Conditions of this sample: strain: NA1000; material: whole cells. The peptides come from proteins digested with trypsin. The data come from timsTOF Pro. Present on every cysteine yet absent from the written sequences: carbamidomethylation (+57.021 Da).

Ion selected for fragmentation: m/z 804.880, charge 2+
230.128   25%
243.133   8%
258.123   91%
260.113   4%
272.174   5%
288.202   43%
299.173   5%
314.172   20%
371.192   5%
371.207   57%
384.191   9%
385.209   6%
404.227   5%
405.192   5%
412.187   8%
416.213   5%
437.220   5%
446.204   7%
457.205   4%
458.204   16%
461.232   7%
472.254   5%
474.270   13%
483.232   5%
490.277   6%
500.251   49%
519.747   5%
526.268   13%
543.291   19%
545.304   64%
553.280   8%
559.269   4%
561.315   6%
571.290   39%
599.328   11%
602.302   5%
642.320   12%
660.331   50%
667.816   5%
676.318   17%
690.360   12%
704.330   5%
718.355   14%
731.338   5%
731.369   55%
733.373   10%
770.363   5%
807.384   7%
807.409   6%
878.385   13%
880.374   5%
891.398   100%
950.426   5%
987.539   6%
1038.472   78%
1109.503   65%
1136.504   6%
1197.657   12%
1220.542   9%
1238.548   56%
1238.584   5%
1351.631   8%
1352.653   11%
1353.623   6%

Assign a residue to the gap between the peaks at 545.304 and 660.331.
The gap equals 115.027 and corresponds to aspartate (D), which has a residue mass of 115.027.

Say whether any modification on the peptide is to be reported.
No modifications to list.

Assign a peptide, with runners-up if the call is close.
AWLEAFCADAADLR [very strong, 99%]

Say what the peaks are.
m/z 891.40: y8
m/z 258.12: b2
m/z 1038.47: y9
m/z 1109.50: y10
m/z 545.30: y5
m/z 371.21: b3
m/z 1238.55: y11
m/z 731.37: y7
m/z 660.33: y6
m/z 500.25: b4
m/z 288.20: y2
m/z 571.29: b5
m/z 230.13: a2
m/z 314.17: int LEA
m/z 543.29: a5
m/z 676.32: y12++
m/z 718.36: b6
m/z 474.27: y4
m/z 878.39: b7
m/z 642.32: y6-H2O
m/z 690.36: a6
m/z 1220.54: y11-H2O
m/z 553.28: b5-H2O
m/z 1351.63: y12
m/z 243.13: int LE
m/z 446.20: y8++
m/z 371.19: int AADL
m/z 472.25: a4

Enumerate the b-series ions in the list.
b2, b3, b4, b5, b6 and b7.